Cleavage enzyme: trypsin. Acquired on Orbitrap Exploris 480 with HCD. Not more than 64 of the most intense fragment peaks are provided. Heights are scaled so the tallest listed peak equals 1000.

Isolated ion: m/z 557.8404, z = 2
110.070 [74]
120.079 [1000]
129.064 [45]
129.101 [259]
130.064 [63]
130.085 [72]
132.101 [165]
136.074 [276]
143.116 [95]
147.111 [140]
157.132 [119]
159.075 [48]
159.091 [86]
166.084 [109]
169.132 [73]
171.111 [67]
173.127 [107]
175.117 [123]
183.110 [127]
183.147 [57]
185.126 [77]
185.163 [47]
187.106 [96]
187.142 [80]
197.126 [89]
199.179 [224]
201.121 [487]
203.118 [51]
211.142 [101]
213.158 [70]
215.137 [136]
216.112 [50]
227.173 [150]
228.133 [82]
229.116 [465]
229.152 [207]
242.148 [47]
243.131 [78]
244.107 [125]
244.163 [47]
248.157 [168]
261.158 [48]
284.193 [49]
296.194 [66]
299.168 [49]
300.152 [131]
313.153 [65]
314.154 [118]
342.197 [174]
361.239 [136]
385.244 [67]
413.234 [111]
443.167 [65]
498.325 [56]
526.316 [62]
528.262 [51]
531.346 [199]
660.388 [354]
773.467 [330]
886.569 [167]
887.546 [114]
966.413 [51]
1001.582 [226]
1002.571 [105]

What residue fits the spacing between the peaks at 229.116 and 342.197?
The observed gap, 113.081, agrees with the residue mass of leucine or isoleucine (L/I), 113.084.

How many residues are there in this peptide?
A total of 10 residues.

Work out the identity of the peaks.
147.111 is y1+, 248.157 is y2+, 361.239 is y3+, 531.346 is y5+, 660.388 is y6+, 773.467 is y7+, 1001.582 is y9+, 229.116 is b2+, 342.197 is b3+, 129.101 is y1-H2O+, 130.085 is y1-NH3+, 201.121 is a2+, 284.193 is int GLL, 300.152 is int LEG, 413.234 is int LLEG

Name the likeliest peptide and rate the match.
LDLLEGLLTK (confident, 99%)

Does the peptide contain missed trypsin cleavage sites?
It has none.

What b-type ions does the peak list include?
b2 and b3.

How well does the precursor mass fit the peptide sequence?
Theory gives m/z 557.8395; the error is then +1.5 ppm.